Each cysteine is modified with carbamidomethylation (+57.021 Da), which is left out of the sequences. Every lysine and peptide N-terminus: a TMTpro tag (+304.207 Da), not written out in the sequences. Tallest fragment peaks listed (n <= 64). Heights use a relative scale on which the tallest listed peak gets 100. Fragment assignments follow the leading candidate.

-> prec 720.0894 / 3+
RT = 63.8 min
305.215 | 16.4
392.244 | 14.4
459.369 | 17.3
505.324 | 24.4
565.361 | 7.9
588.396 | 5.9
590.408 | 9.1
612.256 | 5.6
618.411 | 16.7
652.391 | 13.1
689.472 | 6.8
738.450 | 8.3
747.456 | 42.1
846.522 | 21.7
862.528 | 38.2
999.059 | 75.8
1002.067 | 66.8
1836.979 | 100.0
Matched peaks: 565.361 -> y2; 652.391 -> y3; 862.528 -> y5; 392.244 -> b1; 505.324 -> b2; 618.411 -> b3; 747.456 -> b4; 846.522 -> b5; 305.215 -> intact tag
Candidate peptides:
- SLIEVYMRPLSNK 99%
Modifications: only the fixed ones
Molecular formula: C85[13C]14H166N20[15N]4O26S
Monoisotopic mass: 2157.2477 Da
Intensity explained: 40%
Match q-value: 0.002
Source protein: Alpha-N-acetylgalactosaminidase (NAGA, P17050)
Position in protein: 322-334
Order not fixed by the main ion series: Y6-R8, P9-L10, N12-K13

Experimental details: Sample from Homo sapiens. Experimental condition: run type: fraction series; extract: whole proteome (no phospho-enrichment); tmt channels: vehicle (DMSO) or ALK inhibitor (AL1), monoculture or coculture with fibroblasts, 4 replicates each; fraction: 09. Protease used: trypsin. For these measurements the instrument was Q Exactive.